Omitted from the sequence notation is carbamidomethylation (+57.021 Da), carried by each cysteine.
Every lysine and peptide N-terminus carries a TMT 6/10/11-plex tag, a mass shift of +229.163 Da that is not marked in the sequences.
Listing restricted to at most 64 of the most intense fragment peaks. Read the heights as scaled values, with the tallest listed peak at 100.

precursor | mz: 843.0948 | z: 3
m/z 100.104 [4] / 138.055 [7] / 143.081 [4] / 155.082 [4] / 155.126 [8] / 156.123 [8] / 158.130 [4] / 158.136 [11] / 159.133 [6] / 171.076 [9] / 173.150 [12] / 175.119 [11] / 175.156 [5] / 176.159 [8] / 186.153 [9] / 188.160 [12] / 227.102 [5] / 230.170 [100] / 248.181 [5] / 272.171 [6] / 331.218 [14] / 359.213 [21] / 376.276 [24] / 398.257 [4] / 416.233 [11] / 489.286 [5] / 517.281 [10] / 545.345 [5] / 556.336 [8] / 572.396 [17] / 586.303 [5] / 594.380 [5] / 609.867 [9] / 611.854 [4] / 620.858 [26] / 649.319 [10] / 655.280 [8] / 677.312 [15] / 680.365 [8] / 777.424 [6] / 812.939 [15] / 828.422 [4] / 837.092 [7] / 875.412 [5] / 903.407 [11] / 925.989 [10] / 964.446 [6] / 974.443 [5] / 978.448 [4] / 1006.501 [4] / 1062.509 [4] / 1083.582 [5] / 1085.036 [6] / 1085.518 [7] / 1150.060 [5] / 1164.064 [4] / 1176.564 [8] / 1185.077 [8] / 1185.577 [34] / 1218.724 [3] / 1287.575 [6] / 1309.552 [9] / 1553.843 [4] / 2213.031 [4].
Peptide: EGTCPEAPTDECKPVK with a sodium ion in place of a proton (+21.982 Da) (unlocalised) (0.90)
Fragment ions: 230.17 cleaved tag; 376.28 y(1); 359.21 b(1); 572.40 y(3); 677.31 b(4); 812.94 y(10)(2+); 331.22 a(1); 903.41 b(6); 416.23 b(2); 517.28 b(3); 649.32 a(4); 925.99 y(12)(2+); 1309.55 b(10); 609.87 y(6)(2+); 837.09 precursor-H2O(3+); 1085.04 y(15)(2+); 777.42 y(9)(2+); 489.29 a(3); 875.41 a(6); 974.44 b(7); 545.35 y(5)(2+); 1553.84 y(9); 978.45 b(13)(2+); 1218.72 y(6)

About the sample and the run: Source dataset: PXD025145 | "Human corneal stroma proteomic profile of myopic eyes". The sample under study is from Homo sapiens. Sample details: run type: fraction series; material: corneal stroma tissue (surgical lenticule); clinical group: myopia; tmt channels: low myopia (3 pools) and high myopia (3 pools); fraction: fraction 5. Enzyme: trypsin. Instrument used: Q Exactive. Fragmentation used: HCD.